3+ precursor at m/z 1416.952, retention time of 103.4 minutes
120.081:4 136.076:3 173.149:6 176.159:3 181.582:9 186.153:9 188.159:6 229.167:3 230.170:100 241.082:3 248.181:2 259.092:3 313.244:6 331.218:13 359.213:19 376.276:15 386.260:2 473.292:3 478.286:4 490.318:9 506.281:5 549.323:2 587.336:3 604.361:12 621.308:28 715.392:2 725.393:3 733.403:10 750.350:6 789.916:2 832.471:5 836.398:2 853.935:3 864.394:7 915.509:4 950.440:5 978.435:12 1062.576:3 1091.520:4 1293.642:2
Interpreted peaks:
  376.276 y1+ +K[+229.1629]
  490.318 y2+ +N
  604.361 y3+ +N
  733.403 y4+ +E
  832.471 y5+ +V
  359.213 b1+ +[+229.1629]-E
  506.281 b2+ +F
  621.308 b3+ +D
  750.350 b4+ +E
  864.394 b5+ +N
  978.435 b6+ +N
  1091.520 b7+ +I
  853.935 b10++ +K[+229.1629]EE
  473.292 y2-NH3+
  587.336 y3-NH3+
  715.392 y4-H2O+
  915.509 y6-H3PO4+
  1062.576 y7-H3PO4+
  331.218 a1+
  478.286 a2+
  836.398 a5+
  950.440 a6+
  241.082 int EE-H2O
  259.092 int EE
  120.081 immonium F
  136.076 immonium Y
  230.170 intact tag
Leading candidate: [+229.1629]-EFDENNIK[+229.1629]EEEEEEEYDNDDDFT[+79.9663]VENNK[+229.1629]
Probability: 98%
Modified residues: a TMT 6/10/11-plex tag on the N-terminus, a TMT 6/10/11-plex tag on K8, phosphorylation on T23 and a TMT 6/10/11-plex tag on K28 | Molecular formula: C168[13C]12H266N38[15N]3O75P | Backbone bonds with an ion: 13 of 27 | Source protein: Phosphoglycerate mutase, putative (PF3D7_0310300, C0H469) | Position in protein: 510-537 | Taxon: Plasmodium falciparum

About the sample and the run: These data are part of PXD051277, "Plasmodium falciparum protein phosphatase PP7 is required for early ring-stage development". This one is from Plasmodium falciparum 3D7. The sample: strain: 3D7 DiCre PP7-HA:loxP; material: schizonts (saponin-lysed parasite pellet); medium: RPMI 1640 with Albumax II in human erythrocytes; extract: SMOAC phosphopeptide enrichment, basic reversed-phase fractionation; tmt channels: vehicle (DMSO) vs rapamycin-induced PP7 disruption, 5 each; fraction: fraction 4. The peptides result from digestion with trypsin. Spectra from Orbitrap Eclipse, fragmentation method HCD.